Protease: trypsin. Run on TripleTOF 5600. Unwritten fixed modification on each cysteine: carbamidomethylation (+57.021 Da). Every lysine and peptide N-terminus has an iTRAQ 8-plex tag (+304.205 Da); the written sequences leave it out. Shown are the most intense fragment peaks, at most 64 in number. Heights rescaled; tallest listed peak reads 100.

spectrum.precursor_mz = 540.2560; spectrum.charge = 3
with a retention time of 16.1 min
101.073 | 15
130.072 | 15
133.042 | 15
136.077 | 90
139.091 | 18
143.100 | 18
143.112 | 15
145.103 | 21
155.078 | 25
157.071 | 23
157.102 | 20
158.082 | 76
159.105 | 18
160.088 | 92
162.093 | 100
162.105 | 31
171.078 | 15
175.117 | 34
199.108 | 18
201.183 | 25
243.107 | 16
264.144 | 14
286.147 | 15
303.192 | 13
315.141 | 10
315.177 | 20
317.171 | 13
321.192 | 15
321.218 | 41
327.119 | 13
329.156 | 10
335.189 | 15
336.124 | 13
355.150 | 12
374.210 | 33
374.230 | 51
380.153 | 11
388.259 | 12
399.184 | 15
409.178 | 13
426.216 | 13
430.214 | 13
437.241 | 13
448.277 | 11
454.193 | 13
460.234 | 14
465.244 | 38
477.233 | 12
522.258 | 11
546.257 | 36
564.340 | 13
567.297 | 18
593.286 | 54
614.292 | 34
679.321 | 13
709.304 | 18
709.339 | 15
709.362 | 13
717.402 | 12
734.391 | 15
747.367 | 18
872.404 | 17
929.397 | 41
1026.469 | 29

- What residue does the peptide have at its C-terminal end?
  R, that is, arginine.

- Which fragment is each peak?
  133.042 = immonium C(cam), 136.077 = immonium Y, 175.117 = y1, 286.147 = y2-NH3, 374.210 = y3, 437.241 = a1, 465.244 = b1, 546.257 = y5, 593.286 = b2, 709.339 = y6, 747.367 = b4, 872.404 = y7, 929.397 = y8, 1026.469 = y9

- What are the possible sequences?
  CQPGYYGDAQR
Confidence: 0.99

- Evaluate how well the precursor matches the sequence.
  The calculated m/z equals 540.2577; accordingly, the error equals -3.1 ppm.

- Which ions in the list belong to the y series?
  y1, y3, y5, y6, y7, y8 and y9.

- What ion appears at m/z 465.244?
  The identity of the m/z 465.244 peak is b1: the first residue (C), charge 1+.